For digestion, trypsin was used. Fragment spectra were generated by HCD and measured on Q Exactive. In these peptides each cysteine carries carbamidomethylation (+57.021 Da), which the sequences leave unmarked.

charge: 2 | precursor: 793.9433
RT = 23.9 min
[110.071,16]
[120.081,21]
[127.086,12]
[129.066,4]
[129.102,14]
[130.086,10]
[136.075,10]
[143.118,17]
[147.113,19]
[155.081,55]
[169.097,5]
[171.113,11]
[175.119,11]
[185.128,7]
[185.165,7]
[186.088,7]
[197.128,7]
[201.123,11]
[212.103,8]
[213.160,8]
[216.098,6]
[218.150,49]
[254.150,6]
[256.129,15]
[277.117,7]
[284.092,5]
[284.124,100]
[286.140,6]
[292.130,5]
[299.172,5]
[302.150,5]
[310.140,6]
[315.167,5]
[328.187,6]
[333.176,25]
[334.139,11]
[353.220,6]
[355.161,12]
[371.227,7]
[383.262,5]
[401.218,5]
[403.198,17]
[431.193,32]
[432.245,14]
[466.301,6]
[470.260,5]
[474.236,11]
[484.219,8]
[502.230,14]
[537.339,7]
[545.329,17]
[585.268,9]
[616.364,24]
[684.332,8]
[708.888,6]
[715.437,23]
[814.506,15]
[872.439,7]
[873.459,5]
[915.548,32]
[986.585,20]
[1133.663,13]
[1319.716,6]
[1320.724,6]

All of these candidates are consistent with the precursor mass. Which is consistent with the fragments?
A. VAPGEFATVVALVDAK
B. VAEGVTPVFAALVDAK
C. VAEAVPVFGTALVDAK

Answer: A
Matching the b and y ions to the spectrum gives 15 for A, 8 for B and 9 for C.

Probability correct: 0.99
Ion assignments:
- 147.113: y1
- 218.150: y2
- 333.176: y3
- 432.245: y4
- 545.329: y5
- 616.364: y6
- 715.437: y7
- 814.506: y8
- 915.548: y9
- 986.585: y10
- 1133.663: y11
- 1319.716: y13
- 708.888: y14^2
- 171.113: b2
- 872.439: b9
- 129.102: y1-H2O
- 130.086: y1-NH3
- 201.123: y2-NH3
- 315.167: y3-H2O
- 143.118: a2
- 284.124: internal PGE
- 286.140: internal VDA
- 328.187: internal LVD
- 334.139: internal GEF
- 355.161: internal APGE
- 371.227: internal ATVV
- 383.262: internal VVAL
- 431.193: internal PGEF
- 502.230: internal PGEFA
- 120.081: imm(F)
- 1320.724: y13 13C